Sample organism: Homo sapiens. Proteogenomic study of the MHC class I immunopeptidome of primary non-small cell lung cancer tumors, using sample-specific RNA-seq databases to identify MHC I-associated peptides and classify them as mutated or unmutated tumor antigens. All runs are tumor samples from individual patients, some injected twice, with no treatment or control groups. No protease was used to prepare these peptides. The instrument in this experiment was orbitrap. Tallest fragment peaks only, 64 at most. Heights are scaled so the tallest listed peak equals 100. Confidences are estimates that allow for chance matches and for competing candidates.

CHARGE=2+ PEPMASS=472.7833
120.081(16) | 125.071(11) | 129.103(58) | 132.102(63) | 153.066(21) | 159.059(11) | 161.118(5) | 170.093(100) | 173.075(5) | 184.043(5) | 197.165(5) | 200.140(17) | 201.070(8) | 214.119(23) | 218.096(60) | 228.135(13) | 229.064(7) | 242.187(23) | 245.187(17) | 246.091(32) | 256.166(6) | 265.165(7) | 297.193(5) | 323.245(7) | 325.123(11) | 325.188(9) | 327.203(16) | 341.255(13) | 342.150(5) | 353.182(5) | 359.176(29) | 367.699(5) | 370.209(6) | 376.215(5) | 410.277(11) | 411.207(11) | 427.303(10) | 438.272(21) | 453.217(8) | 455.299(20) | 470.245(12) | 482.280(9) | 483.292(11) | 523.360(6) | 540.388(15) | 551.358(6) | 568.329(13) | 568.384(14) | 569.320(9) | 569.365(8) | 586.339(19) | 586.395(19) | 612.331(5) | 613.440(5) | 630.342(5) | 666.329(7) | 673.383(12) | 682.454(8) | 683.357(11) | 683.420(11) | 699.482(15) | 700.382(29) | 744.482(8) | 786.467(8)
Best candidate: NMLKVNLI (confidence 99%)
Error: -0.5 ppm | Intensity explained: 41% | Bond coverage: 5 of 7 | From protein: 17-beta-hydroxysteroid dehydrogenase type 6 (HSD17B6, O14756) | Taxon: Homo sapiens
What each peak is:
132.102 y1
218.096 a2
229.064 b2-NH3
245.187 y2
246.091 b2
327.203 internal-VNL
341.255 internal-LKV
342.150 b3-NH3
359.176 b3
455.299 internal-LKVN
470.245 b4-NH3
568.329 b5-H2O
569.365 y5-NH3
586.339 b5
586.395 y5
682.454 y6-NH3
683.357 b6-NH3
699.482 y6
700.382 b6